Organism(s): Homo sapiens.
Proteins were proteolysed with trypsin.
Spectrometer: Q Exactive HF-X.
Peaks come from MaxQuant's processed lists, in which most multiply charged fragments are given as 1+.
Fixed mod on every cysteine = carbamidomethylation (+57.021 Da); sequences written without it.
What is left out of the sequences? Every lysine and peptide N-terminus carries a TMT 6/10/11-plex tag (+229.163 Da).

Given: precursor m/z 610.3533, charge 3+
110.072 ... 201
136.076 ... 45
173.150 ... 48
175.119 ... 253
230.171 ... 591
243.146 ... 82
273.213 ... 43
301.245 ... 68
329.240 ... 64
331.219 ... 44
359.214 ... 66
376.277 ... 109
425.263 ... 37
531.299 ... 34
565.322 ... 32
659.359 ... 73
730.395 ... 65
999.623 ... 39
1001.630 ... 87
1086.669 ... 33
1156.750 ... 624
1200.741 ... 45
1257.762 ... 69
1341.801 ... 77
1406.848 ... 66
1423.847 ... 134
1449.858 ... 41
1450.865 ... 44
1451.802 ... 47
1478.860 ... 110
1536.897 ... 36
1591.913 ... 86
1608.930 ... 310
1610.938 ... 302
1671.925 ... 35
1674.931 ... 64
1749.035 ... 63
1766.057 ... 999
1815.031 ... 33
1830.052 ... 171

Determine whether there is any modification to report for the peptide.
Yes, the peptide is modified: oxidation on M9.

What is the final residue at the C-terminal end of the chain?
Residue: arginine (R).

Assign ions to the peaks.
| m/z | ion |
|---|---|
| 175.119 | y1 +R |
| 425.263 | y3 +HI |
| 359.214 | b1 +E |
| 531.299 | b3 +TA |
| 659.359 | b4 +Q |
| 730.395 | b5 +A |
| 1200.741 | b7 +IK |
| 1257.762 | b8 +G |
| 565.322 | y5-CH4SO |
| 1406.848 | y11-CH4SO |
| 331.219 | a1 |
| 110.072 | H immonium |
| 230.171 | whole tag |

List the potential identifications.
1. ETAQAIKGM[+15.9949]HIR (confident, 99%)

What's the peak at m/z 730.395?
Peak m/z 730.395 -> b5: the first 5 residues (ETAQA), charge 1+.

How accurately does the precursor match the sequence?
The m/z should be 610.3538 in theory, so the error is -0.8 ppm.